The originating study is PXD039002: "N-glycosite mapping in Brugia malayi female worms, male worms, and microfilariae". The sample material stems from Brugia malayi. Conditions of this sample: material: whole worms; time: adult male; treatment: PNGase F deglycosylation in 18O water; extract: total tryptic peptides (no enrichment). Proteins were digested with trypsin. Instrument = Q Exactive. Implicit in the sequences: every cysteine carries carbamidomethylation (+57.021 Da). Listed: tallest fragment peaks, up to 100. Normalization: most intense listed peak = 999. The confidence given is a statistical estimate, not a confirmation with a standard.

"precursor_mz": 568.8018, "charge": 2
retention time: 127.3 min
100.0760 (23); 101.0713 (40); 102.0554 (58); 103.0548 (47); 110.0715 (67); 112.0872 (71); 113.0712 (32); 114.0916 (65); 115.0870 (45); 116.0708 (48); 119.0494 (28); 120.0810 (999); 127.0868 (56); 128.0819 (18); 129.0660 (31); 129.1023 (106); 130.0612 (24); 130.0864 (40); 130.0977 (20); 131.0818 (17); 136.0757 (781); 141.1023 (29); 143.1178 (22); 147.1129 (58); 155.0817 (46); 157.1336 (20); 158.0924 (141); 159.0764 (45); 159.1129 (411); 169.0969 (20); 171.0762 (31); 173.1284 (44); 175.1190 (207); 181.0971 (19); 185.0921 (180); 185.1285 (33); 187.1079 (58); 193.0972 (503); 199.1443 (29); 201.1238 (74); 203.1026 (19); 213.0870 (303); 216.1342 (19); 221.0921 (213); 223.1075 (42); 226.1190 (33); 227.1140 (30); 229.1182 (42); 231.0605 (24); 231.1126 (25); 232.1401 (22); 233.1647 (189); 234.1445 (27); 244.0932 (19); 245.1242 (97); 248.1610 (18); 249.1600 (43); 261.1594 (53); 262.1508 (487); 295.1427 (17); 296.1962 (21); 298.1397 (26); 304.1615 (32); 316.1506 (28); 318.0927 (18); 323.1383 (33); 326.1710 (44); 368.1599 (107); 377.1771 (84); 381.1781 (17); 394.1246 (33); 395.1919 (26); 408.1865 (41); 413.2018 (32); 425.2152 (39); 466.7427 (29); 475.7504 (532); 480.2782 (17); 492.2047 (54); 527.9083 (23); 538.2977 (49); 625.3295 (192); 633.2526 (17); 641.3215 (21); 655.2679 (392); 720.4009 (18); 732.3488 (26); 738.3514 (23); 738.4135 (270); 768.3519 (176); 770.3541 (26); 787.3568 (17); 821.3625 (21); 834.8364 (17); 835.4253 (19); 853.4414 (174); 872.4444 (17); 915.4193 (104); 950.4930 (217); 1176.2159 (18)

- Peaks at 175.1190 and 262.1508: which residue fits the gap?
  With a residue mass of 87.0320, serine (S) matches the gap of 87.0318.

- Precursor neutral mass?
  1135.589 Da, obtained as 2 × (m/z − 1.00728).

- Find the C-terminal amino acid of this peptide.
  Arginine [R].

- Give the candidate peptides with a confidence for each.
    SVPDLSLYSR | high, 99%

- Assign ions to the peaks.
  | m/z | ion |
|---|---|
| 112.0872 | imm(R-17) |
| 136.0757 | imm(Y) |
| 158.0924 | y1-17 |
| 159.1129 | a2 |
| 169.0969 | b2-18 |
| 173.1284 | int LS-28 |
| 175.1190 | y1 |
| 185.0921 | int PD-28 |
| 187.1079 | b2 |
| 201.1238 | int LS |
| 213.0870 | int PD |
| 229.1182 | int DL |
| 245.1242 | y2-17 |
| 262.1508 | y2 |
| 298.1397 | int DLS-18 |
| 304.1615 | y5-18^2 |
| 316.1506 | int DLS |
| 326.1710 | int PDL |
| 381.1781 | b4-18 |
| 408.1865 | y3-17 |
| 413.2018 | int PDLS |
| 425.2152 | y3 |
| 466.7427 | y8-18^2 |
| 475.7504 | y8^2 |
| 538.2977 | y4 |
| 625.3295 | y5 |
| 720.4009 | y6-18 |
| 738.4135 | y6 |
| 835.4253 | y7-18 |
| 853.4414 | y7 |
| 950.4930 | y8 |
Probably co-isolated: GYFIYDDSR (2+, m/z 568.26): b2 221.0921, b3 368.1599, y3 377.1771, y4 492.2047, y5 655.2679, y6 768.3519, y7 915.4193